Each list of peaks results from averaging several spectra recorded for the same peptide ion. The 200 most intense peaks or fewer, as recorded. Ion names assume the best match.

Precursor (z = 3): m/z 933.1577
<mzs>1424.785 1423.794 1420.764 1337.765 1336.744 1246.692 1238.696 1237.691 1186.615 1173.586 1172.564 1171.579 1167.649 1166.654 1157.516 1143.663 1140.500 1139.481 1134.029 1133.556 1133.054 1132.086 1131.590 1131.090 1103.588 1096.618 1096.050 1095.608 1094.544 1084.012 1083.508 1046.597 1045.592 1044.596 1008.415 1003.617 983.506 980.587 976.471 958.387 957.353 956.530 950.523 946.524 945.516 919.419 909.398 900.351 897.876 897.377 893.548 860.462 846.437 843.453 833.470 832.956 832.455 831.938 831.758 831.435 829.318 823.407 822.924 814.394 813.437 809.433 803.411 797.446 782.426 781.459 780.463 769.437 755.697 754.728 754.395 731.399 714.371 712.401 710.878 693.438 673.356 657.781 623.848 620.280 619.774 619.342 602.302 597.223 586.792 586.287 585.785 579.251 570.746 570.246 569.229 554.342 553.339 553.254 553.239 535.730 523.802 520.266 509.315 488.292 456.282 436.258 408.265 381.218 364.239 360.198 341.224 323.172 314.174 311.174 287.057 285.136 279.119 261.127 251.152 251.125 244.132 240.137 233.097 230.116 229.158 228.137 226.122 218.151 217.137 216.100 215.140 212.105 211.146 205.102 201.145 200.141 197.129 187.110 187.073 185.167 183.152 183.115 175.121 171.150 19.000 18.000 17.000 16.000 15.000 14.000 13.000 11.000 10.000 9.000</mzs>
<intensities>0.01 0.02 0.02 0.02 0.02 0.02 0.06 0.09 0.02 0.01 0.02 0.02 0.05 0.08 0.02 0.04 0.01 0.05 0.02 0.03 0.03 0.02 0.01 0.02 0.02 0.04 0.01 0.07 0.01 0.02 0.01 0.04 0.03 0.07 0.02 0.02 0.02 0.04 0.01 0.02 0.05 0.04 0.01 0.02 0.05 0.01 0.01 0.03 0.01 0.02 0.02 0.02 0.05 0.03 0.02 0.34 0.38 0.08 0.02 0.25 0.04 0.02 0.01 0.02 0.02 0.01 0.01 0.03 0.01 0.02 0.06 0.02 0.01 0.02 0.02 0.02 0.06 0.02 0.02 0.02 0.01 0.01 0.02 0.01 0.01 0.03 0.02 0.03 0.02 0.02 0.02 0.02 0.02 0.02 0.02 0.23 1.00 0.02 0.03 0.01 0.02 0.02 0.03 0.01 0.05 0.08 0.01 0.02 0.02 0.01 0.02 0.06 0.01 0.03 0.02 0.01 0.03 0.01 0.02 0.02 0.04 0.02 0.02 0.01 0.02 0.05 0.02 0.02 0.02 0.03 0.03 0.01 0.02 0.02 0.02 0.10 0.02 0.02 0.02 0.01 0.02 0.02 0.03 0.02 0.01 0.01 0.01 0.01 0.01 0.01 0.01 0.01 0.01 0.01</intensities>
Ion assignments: y2 (218.151); y3 (381.218); y4 (509.315); y6 (693.438); y7 (780.463); y8 (893.548); y9 (980.587); y10 (1095.608); y11 (1166.654); y12 (1237.691); y12++ (619.342); y13 (1336.744); y14 (1423.794); y14++ (712.401); y16++ (797.446); b7 (803.411); y2-H2O (200.141); b6-H2O (714.371); a2 (187.110); y2-H2O M+1 (201.145); y7 M+1 (781.459); y10 M+1 (1096.618); y11 M+1 (1167.649); y12 M+1 (1238.696); y13 M+1 (1337.765); y14 M+1 (1424.785)
Candidate peptides:
  DVIRTM[Oxidation]AC[Carbamidomethyl]GIAGLSVAADSLSAIKYAK - 99%
PTMs: oxidation on M6 and carbamidomethylation on C8
Chemical formula: C120H205N33O39S2
Calculated monoisotopic mass: 2796.4514 Da
Share of listed intensity explained: 17%
Protein's organism: Escherichia coli
Residues whose order the peaks leave open: D1-A7, C8-A11, G12-L13, A22-I23, A26-K27

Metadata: Derived from Escherichia coli. The experiment used HCD for fragmentation.